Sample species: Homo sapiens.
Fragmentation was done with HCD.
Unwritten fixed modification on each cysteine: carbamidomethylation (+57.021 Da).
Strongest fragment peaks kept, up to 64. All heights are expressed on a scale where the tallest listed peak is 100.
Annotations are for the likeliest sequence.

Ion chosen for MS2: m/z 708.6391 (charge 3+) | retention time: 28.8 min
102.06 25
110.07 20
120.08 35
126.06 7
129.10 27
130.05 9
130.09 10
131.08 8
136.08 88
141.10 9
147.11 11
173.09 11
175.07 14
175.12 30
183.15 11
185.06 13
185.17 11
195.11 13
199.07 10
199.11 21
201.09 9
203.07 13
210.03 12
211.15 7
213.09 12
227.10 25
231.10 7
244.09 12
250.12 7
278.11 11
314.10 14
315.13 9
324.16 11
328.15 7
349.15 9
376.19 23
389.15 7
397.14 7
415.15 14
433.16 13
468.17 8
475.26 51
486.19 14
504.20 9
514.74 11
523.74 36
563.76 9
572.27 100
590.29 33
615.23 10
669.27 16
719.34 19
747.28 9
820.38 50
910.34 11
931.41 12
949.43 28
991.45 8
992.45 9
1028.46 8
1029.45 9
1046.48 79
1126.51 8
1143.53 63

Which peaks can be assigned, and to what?
| m/z | ion |
|---|---|
| 175.12 | y1 |
| 376.19 | y3 |
| 475.26 | y4 |
| 590.29 | y5 |
| 719.34 | y6 |
| 820.38 | y7 |
| 949.43 | y8 |
| 1046.48 | y9 |
| 523.74 | y9++ |
| 1143.53 | y10 |
| 572.27 | y10++ |
| 203.07 | b2 |
| 433.16 | b4 |
| 504.20 | b5 |
| 747.28 | b7 |
| 910.34 | b8 |
| 931.41 | y8-H2O |
| 1028.46 | y9-H2O |
| 1029.45 | y9-NH3 |
| 514.74 | y9-H2O++ |
| 1126.51 | y10-NH3 |
| 185.06 | b2-H2O |
| 314.10 | b3-H2O |
| 415.15 | b4-H2O |
| 486.19 | b5-H2O |
| 615.23 | b6-H2O |
| 175.07 | a2 |
| 173.09 | internal TA |
| 195.11 | internal PP |
| 199.11 | internal PE-CO |
| 201.09 | internal AE |
| 213.09 | internal ET-H2O |
| 227.10 | internal PE |
| 231.10 | internal ET |
| 244.09 | internal EN |
| 250.12 | internal NY-CO |
| 278.11 | internal NY |
| 315.13 | internal AEN |
| 324.16 | internal PPE |
| 328.15 | internal PET |
| 349.15 | internal NYA |
| 669.27 | internal PPETED |
| 102.06 | imm E |
| 136.08 | imm Y |

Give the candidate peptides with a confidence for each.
{"DSETAENYAPPETEDVSNR": "99%"}

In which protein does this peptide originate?
Sperm acrosome membrane-associated protein 1 (SPACA1, Q9HBV2), residues 55 to 73.

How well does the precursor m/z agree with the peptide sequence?
Theoretical m/z 708.6382; mass error +1.3 ppm.

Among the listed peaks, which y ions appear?
y1, y3, y4, y5, y6, y7, y8, y9 and y10.